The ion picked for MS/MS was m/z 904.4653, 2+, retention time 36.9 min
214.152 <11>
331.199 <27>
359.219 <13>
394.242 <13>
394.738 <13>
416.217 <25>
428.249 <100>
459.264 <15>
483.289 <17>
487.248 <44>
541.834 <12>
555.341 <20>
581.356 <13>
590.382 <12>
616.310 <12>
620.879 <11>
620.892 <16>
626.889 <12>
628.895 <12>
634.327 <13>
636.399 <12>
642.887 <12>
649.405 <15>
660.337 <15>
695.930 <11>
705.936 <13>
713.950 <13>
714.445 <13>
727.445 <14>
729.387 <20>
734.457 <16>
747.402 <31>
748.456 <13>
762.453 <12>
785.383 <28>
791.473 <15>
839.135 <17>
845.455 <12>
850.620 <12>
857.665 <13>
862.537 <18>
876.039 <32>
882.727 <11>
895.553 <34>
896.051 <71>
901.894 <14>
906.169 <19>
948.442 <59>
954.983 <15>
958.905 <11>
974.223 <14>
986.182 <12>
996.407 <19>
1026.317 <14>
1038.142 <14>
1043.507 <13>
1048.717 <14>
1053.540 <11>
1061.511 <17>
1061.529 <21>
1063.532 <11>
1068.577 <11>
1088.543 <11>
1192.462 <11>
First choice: SSQLAFLLYNDQPPKS
Probability: 99%
Other possibilities: none close
Modified residues: none; Theoretical neutral mass: 1806.9152 Da; Precursor mass error: +0.5 ppm; Intensity explained: 33%; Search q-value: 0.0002
Peaks accounted for: y3 at 331.199, b4 at 416.217, y4 at 428.249, b5 at 487.248, b6-18 at 616.310, b6 at 634.327, b7-18 at 729.387, b7 at 747.402, y7 at 785.383, y8 at 948.442, y9-18 at 1043.507, y9 at 1061.529

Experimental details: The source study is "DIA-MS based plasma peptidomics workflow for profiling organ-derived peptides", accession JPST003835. In terms of species, the sample is from Mus musculus. The study builds a DIA-MS peptidomics workflow for mouse plasma, using organ-derived peptides to make empirical spectral libraries. Peptide extracts from plasma and eleven organs were acquired by DDA and DIA, used to build libraries, and then applied to plasma DIA data. These peptides were analyzed without prior protease digestion. The instrument was timsTOF HT.